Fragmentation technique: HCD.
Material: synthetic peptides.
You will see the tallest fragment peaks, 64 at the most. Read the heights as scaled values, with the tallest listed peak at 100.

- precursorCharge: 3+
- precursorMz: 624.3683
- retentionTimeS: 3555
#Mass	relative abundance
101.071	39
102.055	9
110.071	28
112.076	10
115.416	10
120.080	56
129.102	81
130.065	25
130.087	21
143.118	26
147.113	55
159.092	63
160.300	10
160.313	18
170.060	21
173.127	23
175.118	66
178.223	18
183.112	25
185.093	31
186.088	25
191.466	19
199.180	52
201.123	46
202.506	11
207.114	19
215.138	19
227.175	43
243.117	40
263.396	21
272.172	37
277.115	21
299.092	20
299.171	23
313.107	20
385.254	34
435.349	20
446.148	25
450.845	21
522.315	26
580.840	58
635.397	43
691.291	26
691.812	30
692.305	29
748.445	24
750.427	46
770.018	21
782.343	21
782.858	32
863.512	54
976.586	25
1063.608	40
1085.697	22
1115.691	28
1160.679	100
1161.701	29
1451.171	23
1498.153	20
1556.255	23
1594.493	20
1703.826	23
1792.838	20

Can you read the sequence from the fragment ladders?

A neutral mass of 1870.083 Da follows from the precursor at m/z 624.3683 with charge 3+.

In the y series, reading runs from the C-terminus and begins at water plus a proton (19.018):
y1 175.118: +156.100 = R
y2 272.172: +97.054 = P
y3 385.254: +113.082 = L/I
y4 522.315: +137.061 = H
y5 635.397: +113.082 = L/I
y6 750.427: +115.030 = D
y7 863.512: +113.085 = L/I
y8 976.586: +113.074 = L/I
y9 1063.608: +87.022 = S
y10 1160.679: +97.071 = P
From the last y ion up to MH+: 710.41 = residues not identified by this step

So far the sequence reads {710.41}PSLLDLHLPR, with masses in place of the unread parts. Read L as L or I.

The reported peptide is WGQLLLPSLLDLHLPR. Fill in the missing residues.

710.41 Da is WGQLLL, whose residues add up to 710.412.
Peptide mass: 1870.083 Da (calculated).

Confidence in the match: secure
Labelled peaks: imm. Q (101.07), imm. H (110.07), imm. W (159.09), y1 (175.12), y2 (272.17), int. GQL (299.17), y3 (385.25), y4 (522.32), y10^2+ (580.84), y5 (635.40), y6 (750.43), y7 (863.51), y8 (976.59), y9 (1063.61), y10 (1160.68)